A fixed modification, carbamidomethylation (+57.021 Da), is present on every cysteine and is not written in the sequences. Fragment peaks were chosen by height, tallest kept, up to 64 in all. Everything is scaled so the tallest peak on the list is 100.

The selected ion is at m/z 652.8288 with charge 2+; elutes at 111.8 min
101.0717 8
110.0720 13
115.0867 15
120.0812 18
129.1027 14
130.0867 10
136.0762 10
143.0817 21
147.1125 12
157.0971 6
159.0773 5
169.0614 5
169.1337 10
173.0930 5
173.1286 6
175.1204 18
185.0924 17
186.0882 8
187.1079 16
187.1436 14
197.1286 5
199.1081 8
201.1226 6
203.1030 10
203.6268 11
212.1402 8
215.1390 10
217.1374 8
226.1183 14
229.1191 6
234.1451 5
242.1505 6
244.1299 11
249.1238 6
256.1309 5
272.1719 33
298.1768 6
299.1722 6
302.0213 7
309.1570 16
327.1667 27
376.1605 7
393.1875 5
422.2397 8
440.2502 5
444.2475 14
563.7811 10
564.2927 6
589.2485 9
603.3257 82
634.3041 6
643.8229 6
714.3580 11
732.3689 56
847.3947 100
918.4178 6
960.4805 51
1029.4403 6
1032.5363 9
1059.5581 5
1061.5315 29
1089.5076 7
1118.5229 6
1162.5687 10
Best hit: AATTLDEPIW(+31.99)R (probable)
Monoisotopic mass: 1303.6408 Da
Explained intensity: 60%
Bonds covered: 8 of 10
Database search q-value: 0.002
Protein match: Synaptopodin 2-like protein (SYNPO2L, Q9H987)
Location: 911-921
Observed mass: 1303.643 Da
Assignments: 115.0867 a2+, 143.0817 b2+, 173.0930 int. AT, 175.1204 y1+, 185.0924 int. TT-H2O, 187.1436 int. TL-CO, 197.1286 int. TL-H2O, 201.1226 int. LD-CO, 203.1030 int. TT, 215.1390 int. TL, 226.1183 b3-H2O+, 229.1191 int. LD, 244.1299 b3+, 327.1667 b4-H2O+, 376.1605 y2-NH3+, 393.1875 y2+, 440.2502 b5-H2O+, 603.3257 y4+, 643.8229 p-H2O++, 714.3580 y5-H2O+, 732.3689 y5+, 847.3947 y6+, 960.4805 y7+, 1061.5315 y8+, 1162.5687 y9+

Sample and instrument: The sample was prepared from Homo sapiens. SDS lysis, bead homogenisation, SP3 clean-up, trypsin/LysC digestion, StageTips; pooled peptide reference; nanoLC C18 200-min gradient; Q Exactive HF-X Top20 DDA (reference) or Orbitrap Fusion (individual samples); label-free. Digested with trypsin. Dissociation method: HCD.